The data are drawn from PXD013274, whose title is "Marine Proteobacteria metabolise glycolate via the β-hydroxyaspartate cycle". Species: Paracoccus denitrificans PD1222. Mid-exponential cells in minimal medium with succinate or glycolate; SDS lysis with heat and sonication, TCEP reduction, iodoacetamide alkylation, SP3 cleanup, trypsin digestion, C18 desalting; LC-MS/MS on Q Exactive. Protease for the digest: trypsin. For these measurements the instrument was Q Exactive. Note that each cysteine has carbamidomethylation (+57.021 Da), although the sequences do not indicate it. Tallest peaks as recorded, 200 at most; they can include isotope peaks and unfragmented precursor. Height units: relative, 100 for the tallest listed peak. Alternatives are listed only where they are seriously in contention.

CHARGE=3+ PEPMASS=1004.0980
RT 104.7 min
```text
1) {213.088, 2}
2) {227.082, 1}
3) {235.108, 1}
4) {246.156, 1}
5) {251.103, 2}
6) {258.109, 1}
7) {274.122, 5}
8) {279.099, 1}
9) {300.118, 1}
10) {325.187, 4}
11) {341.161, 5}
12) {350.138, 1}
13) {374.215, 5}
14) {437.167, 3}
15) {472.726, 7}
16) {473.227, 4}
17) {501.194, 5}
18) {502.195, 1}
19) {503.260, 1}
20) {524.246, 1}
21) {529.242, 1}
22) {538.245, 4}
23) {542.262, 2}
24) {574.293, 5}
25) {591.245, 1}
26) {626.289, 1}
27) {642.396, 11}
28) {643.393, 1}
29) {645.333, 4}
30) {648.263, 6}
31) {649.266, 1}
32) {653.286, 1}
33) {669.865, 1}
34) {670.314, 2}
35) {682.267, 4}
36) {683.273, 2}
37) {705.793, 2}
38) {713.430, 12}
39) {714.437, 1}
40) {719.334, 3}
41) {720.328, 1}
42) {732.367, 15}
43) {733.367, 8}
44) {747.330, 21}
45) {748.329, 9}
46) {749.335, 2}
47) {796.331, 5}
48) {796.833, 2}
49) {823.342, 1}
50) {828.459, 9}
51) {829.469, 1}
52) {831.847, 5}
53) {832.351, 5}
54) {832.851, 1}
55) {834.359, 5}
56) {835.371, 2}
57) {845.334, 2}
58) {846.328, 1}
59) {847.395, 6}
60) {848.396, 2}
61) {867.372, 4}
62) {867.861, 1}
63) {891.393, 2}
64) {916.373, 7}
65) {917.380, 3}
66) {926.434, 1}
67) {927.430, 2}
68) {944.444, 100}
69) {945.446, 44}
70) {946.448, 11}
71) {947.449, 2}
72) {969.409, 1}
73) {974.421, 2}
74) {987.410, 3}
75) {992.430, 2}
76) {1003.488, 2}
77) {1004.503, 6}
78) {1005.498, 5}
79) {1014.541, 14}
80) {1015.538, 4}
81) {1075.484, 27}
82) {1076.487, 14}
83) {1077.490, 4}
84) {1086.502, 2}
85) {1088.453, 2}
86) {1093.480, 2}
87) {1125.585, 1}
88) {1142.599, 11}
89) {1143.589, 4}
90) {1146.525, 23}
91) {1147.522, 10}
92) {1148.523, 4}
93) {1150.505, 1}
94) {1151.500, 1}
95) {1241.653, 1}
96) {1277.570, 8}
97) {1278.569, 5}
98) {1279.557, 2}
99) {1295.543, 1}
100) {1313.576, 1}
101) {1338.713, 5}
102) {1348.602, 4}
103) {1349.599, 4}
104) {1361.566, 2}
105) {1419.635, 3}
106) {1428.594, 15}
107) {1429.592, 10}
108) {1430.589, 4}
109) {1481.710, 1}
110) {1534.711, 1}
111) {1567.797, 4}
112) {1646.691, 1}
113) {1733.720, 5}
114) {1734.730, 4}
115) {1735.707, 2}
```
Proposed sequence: GPWCFVSGTTGYDYAAMAMPDSAAEQAR
Probability: 98%
Mass error: -0.3 ppm
Matched intensity: 73%
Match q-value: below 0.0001
Protein match: Endoribonuclease L-PSP (Pden_0012, A1AXY5)
Protein positions: 23-50
Measured neutral mass: 3009.272 Da
Order not shown by the fragments: G1-W3, A27-R28
Assigned peaks: y9 (944.444) | y9 13C (945.446) | y10 (1075.484) | y11 (1146.525) | b6 (747.330) | y7 (732.367) | b13 (1428.594) | y10 13C (1076.487) | y9 13C2 (946.448) | y11 13C (1147.522) | b13 13C (1429.592) | b6 13C (748.329) | y7 13C (733.367) | y12 (1277.570) | y9^2 (472.726) | b5 (648.263) | y8 (847.395) | internal-AAM (274.122) | b16 (1733.720) | y3 (374.215) | b4 (501.194) | b3 (341.161) | b7 (834.359) | y5 (574.293) | y12 13C (1278.569) | y10 13C2 (1077.490) | y13 13C (1349.599) | b13 13C2 (1430.589) | y13 (1348.602) | b16 13C (1734.730) | y10^2 (538.245) | y6 (645.333) | y11 13C2 (1148.523) | y9^2 13C (473.227) | a6 (719.334) | internal-TGYD (437.167) | y14 (1419.635) | internal-YD-CO (251.103) | internal-PD (213.088) | b9-H2O (974.421) | y8 13C (848.396) | b9 (992.430) | y9-NH3 (927.430) | y9 13C3 (947.449) | b8 (891.393) | b10 (1093.480) | b6 13C2 (749.335) | y2 (246.156) | b12 (1313.576) | internal-YD (279.099) | b12-H2O (1295.543) | b11 (1150.505) | b11 13C (1151.500) | y9-H2O (926.434) | internal-YA (235.108) | internal-DYA (350.138) | internal-PDS (300.118) | b4 13C (502.195) | y4 (503.260) | b5 13C (649.266) | internal-EQ (258.109) | y10-H2O^2 (529.242)